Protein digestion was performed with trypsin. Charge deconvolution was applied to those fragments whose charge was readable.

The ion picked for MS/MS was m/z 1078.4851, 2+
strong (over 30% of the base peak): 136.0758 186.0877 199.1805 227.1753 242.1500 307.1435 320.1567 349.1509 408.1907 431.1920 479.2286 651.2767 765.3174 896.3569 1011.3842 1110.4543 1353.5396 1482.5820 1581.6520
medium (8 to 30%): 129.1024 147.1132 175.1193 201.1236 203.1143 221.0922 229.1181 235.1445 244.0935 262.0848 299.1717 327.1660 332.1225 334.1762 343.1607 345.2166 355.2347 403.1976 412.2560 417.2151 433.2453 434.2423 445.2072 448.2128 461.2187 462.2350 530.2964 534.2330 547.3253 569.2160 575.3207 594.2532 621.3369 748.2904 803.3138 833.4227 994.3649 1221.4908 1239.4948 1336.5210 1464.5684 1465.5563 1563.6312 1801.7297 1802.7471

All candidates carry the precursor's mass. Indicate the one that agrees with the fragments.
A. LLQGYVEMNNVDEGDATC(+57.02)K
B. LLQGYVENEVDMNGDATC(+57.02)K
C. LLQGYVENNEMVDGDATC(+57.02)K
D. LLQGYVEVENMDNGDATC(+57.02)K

B, i.e. LLQGYVENEVDMNGDATC(+57.02)K. How many b and y ions match? 14 for A, 19 for B, 15 for C and 16 for D.

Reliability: 0.99
Ion assignments: 147.11 -> y1; 307.14 -> y2; 408.19 -> y3; 479.23 -> y4; 594.25 -> y5; 651.28 -> y6; 765.32 -> y7; 896.36 -> y8; 1011.38 -> y9; 1110.45 -> y10; 1239.49 -> y11; 1353.54 -> y12; 1482.58 -> y13; 1581.65 -> y14; 1801.73 -> y16; 227.18 -> b2; 355.23 -> b3; 412.26 -> b4; 575.32 -> b5; 129.10 -> y1-H2O; 461.22 -> y4-H2O; 748.29 -> y7-NH3; 994.36 -> y9-NH3; 1221.49 -> y11-H2O; 1336.52 -> y12-NH3; 1464.57 -> y13-H2O; 1465.56 -> y13-NH3; 1563.63 -> y14-H2O; 199.18 -> a2; 547.33 -> a5; 186.09 -> int QG; 201.12 -> int VE-CO; 221.09 -> int GY; 229.12 -> int VE; 242.15 -> int LQ; 244.09 -> int EN; 262.08 -> int TC(+57.02); 299.17 -> int LQG; 343.16 -> int VEN; 349.15 -> int QGY; 462.24 -> int LQGY; 136.08 -> immonium Y; 1802.75 -> y16 isotope